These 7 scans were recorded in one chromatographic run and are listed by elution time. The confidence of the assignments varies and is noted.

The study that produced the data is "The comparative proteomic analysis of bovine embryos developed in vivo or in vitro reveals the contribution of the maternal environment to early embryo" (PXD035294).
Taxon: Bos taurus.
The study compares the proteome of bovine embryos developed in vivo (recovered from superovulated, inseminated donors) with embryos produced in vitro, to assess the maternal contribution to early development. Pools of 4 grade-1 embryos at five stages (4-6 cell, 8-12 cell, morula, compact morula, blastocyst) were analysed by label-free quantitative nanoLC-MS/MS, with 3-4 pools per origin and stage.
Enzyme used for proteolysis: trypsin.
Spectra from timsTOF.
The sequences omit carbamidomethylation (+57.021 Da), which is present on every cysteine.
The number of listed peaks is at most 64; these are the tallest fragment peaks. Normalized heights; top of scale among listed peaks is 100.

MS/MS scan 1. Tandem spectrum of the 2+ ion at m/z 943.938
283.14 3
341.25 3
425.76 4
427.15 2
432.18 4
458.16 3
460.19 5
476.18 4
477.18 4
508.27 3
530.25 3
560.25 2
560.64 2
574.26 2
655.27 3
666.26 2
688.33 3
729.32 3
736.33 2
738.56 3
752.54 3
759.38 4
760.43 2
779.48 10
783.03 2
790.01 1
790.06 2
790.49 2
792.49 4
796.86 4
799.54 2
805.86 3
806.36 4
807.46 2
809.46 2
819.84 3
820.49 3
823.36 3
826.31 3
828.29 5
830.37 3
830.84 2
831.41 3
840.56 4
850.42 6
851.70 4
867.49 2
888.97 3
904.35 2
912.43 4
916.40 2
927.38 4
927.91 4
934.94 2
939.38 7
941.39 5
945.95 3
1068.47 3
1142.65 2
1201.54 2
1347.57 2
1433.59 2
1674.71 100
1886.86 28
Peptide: VLPGSSM(+15.99)LFLCDM(+15.99)QEK, good, 90%
PTMs: oxidation on M7 and oxidation on M13; Matched intensity: 46%; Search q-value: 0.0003; Measured neutral mass: 1885.861 Da
Assigned peaks: 666.26 y5, 688.33 b7, 826.31 y6, 934.94 parent-H2O++, 939.38 y7, 1433.59 y11, 1674.71 y14, 1886.86 parent

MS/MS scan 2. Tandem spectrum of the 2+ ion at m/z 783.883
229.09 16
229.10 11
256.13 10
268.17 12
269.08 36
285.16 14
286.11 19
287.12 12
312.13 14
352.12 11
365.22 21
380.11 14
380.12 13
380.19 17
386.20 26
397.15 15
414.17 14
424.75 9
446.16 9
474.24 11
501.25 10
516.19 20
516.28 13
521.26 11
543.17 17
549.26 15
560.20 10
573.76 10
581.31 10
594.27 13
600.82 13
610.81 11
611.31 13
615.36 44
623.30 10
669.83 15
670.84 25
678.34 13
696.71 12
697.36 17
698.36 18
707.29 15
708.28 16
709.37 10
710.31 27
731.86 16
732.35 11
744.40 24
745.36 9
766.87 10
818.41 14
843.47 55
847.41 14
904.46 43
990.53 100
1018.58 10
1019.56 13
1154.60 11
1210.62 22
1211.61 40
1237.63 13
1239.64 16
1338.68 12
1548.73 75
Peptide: NNGAGYFVEHLAFK, firm, 99%
PTMs: none; Matched intensity: 36%; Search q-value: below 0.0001; Measured neutral mass: 1565.751 Da
Assigned peaks: 229.09 b2, 269.08 b3-NH3, 286.11 b3, 365.22 y3, 380.19 internal EHL, 397.15 b5-NH3, 414.17 b5, 560.20 b6-NH3, 615.36 y5, 669.83 y12++, 707.29 b7-NH3, 744.40 y6, 843.47 y7, 990.53 y8, 1210.62 y10, 1338.68 y12

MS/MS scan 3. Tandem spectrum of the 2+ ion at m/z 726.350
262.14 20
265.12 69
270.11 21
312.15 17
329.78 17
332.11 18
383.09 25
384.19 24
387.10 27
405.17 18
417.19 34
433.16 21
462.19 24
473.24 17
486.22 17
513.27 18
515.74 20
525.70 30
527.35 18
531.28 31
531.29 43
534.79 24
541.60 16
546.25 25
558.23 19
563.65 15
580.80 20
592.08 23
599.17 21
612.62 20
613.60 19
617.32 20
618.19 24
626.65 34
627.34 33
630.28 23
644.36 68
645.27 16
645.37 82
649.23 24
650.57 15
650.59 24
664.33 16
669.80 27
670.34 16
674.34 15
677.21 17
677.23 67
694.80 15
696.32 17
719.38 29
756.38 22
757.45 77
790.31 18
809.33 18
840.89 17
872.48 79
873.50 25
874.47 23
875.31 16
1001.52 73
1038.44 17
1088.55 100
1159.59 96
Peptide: EYASEDLLENIR, firm, 99%
PTMs: none; Matched intensity: 41%; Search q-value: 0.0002; Measured neutral mass: 1450.685 Da
Assigned peaks: 265.12 a2, 332.11 internal SED, 433.16 b4-H2O, 513.27 y4-H2O, 531.29 y4, 627.34 y5-NH3, 644.36 y5, 677.23 b6-H2O, 757.45 y6, 790.31 b7-H2O, 872.48 y7, 1001.52 y8, 1088.55 y9, 1159.59 y10

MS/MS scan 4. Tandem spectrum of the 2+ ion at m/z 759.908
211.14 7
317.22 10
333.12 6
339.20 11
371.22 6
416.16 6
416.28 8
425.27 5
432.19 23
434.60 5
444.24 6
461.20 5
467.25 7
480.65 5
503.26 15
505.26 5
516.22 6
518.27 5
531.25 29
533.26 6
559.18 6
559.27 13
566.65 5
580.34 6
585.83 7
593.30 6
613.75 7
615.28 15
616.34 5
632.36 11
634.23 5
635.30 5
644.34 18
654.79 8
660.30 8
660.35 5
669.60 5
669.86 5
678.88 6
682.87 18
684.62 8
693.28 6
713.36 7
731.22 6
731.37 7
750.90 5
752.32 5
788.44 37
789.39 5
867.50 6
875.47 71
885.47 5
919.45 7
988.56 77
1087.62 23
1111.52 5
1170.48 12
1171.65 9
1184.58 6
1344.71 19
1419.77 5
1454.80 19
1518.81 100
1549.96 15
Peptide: VGQM(+15.99)VLSGVDTVLGK, firm, 99%
PTMs: oxidation on M4; Matched intensity: 62%; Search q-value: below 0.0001; Measured neutral mass: 1517.801 Da
Assigned peaks: 317.22 y3, 333.12 internal GQM(+15.99), 371.22 internal TVLG, 416.28 y4, 432.19 b4, 467.25 b5-CH4SO, 503.26 a5, 531.25 b5, 580.34 b6-CH4SO, 616.34 a6, 632.36 y6, 644.34 b6, 713.36 b7-H2O, 731.37 b7, 750.90 parent-H2O++, 788.44 y8, 875.47 y9, 988.56 y10, 1087.62 y11, 1184.58 b12-H2O, 1344.71 y13-H2O, 1518.81 parent

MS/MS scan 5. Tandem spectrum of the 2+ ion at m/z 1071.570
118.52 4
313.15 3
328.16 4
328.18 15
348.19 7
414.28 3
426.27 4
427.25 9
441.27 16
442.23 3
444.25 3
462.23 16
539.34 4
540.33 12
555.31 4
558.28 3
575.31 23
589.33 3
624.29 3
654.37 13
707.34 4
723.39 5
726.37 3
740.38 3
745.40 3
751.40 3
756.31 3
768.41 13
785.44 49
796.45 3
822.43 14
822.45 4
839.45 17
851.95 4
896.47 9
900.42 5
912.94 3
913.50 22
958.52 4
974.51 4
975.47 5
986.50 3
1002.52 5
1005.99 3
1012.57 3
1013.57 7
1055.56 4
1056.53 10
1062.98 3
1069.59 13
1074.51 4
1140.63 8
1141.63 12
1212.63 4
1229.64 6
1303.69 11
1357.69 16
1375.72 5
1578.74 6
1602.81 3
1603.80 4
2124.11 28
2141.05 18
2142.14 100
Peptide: LDVLVNNAYAGVQPILNNSK, firm, 99%
PTMs: none; Matched intensity: 67%; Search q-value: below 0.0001; Measured neutral mass: 2141.125 Da
Assigned peaks: 328.16 internal VNN, 328.18 b3, 427.25 internal DVLV, 441.27 b4, 462.23 y4, 540.33 b5, 558.28 y5-NH3, 575.31 y5, 751.40 b7-NH3, 768.41 b7, 785.44 y7, 822.43 b8-NH3, 839.45 b8, 896.47 y8-NH3, 913.50 y8, 1002.52 b9, 1012.57 y9, 1056.53 b10-NH3, 1069.59 y10, 1140.63 y11, 1229.64 b12, 1303.69 y12, 1357.69 b13, 1602.81 y15, 1603.80 y15 M+1, 2142.14 parent

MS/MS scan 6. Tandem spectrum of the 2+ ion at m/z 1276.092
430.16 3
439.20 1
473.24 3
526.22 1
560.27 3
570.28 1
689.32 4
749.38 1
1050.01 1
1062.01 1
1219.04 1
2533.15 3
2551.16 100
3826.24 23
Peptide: WNELNVGDVVM(+15.99)VNYNVESPSNR, tentative, 60%
Measured neutral mass: 2550.169 Da
Assigned peaks: 430.16 b3, 473.24 y4, 526.22 b4-NH3, 689.32 y6

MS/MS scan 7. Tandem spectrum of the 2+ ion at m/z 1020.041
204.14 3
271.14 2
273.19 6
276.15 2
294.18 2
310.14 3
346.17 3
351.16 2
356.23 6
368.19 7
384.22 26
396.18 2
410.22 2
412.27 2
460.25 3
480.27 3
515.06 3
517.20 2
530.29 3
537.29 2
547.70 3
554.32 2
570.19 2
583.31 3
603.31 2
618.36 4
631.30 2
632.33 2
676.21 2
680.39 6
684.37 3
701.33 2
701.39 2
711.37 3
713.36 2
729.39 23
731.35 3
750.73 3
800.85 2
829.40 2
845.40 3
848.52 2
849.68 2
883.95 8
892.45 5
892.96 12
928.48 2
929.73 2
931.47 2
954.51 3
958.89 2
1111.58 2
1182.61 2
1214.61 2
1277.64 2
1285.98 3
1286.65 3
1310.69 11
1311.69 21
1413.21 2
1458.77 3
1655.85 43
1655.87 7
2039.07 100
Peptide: LAAQPTFPEGSLFSLLYGK, tentative, 60%
Measured neutral mass: 2038.067 Da
Assigned peaks: 271.14 internal AAQ, 346.17 internal PTF, 356.23 a4, 368.19 internal AAQP, 384.22 b4, 480.27 y4, 631.30 internal PEGSLF, 680.39 y6, 701.39 a7, 711.37 b7-H2O, 729.39 b7, 883.95 y16-NH3++, 892.45 y16++, 954.51 y18-H2O++, 1310.69 y12, 1655.87 y15, 2039.07 parent